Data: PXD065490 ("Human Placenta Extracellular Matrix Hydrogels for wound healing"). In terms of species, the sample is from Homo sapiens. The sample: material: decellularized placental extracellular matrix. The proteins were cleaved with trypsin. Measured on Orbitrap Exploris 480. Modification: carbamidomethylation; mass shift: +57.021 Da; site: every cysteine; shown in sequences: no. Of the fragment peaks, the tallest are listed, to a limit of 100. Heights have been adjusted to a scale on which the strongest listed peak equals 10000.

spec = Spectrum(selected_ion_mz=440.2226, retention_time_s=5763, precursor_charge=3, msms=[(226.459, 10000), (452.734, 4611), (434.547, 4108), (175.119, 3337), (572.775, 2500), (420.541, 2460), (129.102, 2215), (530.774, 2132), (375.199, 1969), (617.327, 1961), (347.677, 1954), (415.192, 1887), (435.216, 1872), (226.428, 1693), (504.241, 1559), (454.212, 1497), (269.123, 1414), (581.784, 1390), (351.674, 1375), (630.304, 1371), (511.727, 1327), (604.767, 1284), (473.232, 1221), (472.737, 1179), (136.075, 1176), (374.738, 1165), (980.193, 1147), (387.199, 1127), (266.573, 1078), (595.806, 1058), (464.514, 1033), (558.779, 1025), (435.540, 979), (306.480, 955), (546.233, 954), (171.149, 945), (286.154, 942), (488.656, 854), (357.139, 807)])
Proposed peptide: REEMRLEAER (0.99)
Mods: none
Calculated monoisotopic mass: 1317.6459 Da
Matched intensity: 42%
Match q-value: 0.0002
Protein match: Caldesmon (CALD1, Q05682)
Position in protein: 15-24
Residues whose order the peaks leave open: A8-E9
Peak assignments: 175.119 [y1+], 269.123 [b2-NH3+], 286.154 [b2+], 351.674 [b5++], 375.199 [y3+], 387.199 [a3+], 415.192 [b3+], 434.547 [parent-NH3+++], 452.734 [y7++], 472.737 [b7++], 504.241 [y4+], 546.233 [b4+], 572.775 [b9++], 581.784 [y9++], 617.327 [y5+]